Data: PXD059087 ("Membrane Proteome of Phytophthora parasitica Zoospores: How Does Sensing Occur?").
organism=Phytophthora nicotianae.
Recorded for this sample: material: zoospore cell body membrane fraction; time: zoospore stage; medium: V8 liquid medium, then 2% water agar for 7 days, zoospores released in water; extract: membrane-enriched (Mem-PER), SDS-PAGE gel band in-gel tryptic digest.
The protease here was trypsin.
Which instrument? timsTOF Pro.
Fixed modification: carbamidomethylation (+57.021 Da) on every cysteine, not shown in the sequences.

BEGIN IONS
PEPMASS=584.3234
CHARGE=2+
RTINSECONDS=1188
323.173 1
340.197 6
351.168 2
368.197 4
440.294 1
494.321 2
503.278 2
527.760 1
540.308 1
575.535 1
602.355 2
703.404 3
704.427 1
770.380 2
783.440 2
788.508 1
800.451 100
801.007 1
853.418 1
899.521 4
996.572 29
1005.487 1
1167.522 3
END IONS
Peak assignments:
y(4)+: 503.278
y(5)+ +V: 602.355
y(6)+ +T: 703.404
y(7)+ +P: 800.451
y(8)+ +V: 899.521
y(9)+ +P: 996.572
b(4)+: 368.197
y(7)-NH3+: 783.440
b(4)-NH3+: 351.168
a(4)+: 340.197
Best hit: GNPVPTVELNK
Probability correct: 99%
Modifications: none; Theoretical neutral mass: 1166.6295 Da; Precursor error: +2.3 ppm; Intensity explained: 90%; Cleavages seen: 6 of 10; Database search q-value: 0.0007; Neutral mass: 1166.632 Da